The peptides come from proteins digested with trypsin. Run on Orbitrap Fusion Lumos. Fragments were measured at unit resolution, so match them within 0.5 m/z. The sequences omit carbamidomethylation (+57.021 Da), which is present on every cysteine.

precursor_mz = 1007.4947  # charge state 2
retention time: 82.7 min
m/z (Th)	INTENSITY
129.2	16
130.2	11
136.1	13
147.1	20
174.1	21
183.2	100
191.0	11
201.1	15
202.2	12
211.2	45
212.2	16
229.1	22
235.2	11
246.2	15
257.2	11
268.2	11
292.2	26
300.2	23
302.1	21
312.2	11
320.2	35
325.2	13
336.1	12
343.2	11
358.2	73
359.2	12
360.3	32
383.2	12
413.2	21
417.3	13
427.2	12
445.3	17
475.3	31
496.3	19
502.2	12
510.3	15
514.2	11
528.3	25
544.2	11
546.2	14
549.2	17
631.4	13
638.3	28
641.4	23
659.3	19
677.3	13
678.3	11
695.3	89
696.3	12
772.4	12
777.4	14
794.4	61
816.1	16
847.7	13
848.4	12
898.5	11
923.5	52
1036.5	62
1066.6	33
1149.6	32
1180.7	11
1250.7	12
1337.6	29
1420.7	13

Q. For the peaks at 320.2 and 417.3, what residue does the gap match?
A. Subtraction gives 97.1, which matches the residue mass of proline (P) (97.1).

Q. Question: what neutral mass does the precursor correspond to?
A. From (m/z − 1.00728) × 2 we get 2012.975 Da.

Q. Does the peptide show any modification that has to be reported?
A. Yes. Modification list: dioxidation on W1 and oxidation on M5.

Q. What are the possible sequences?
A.
1. W(diox)TPIM(ox)STLLEVGYDNVK, good, 90%

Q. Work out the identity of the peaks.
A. y1-H2O+ at 129.2, Imm-Y at 136.1, y1+ at 147.1, a1+ at 191.0, y2-NH3+ at 229.1, y2+ at 246.2, a2+ at 292.2, b2-H2O+ at 302.1, b2+ at 320.2, y3-NH3+ at 343.2, y3+ at 360.3, b3+ at 417.3, y4+ at 475.3, a4+ at 502.2, y5+ at 638.3, b5-H2O+ at 659.3, b5+ at 677.3, y6+ at 695.3, y6+ isotope at 696.3, y7-NH3+ at 777.4, y7+ at 794.4, y16++ at 898.5, y8+ at 923.5, y9+ at 1036.5, y10+ at 1149.6, y11+ at 1250.7, y12+ at 1337.6

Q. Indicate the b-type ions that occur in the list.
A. b2, b3 and b5.